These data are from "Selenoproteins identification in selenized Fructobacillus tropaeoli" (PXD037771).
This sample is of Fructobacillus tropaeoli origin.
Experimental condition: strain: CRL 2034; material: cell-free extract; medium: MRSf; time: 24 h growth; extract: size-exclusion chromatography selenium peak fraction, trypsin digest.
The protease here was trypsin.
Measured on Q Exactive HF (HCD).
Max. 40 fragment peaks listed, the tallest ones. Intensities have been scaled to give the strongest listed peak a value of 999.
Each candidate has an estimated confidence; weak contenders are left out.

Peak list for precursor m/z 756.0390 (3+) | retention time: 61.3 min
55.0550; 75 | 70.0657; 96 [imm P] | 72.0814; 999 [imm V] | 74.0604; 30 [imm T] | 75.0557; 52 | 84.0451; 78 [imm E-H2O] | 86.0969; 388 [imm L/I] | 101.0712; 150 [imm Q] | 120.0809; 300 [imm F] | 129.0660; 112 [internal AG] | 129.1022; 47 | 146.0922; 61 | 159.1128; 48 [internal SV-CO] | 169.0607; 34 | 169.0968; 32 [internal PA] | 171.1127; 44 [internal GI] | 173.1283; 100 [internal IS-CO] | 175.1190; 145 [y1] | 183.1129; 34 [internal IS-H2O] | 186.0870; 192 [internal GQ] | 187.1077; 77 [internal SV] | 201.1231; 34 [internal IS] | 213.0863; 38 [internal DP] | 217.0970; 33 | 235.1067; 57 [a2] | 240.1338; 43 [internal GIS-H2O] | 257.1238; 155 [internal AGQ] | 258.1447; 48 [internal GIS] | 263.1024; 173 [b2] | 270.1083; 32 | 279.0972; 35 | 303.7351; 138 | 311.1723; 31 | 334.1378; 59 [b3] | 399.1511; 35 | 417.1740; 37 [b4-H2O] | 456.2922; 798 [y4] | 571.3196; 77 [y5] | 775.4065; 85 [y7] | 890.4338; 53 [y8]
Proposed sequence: FDATETGISVAGQVDGFDPALR
How sure: 90%
Molecular formula: C99H152N26O35 | Calculated monoisotopic mass: 2265.0913 Da | Matched intensity: 89% | Residues whose order the peaks leave open: F1-D2, T4-V14, G16-F17, P19-L21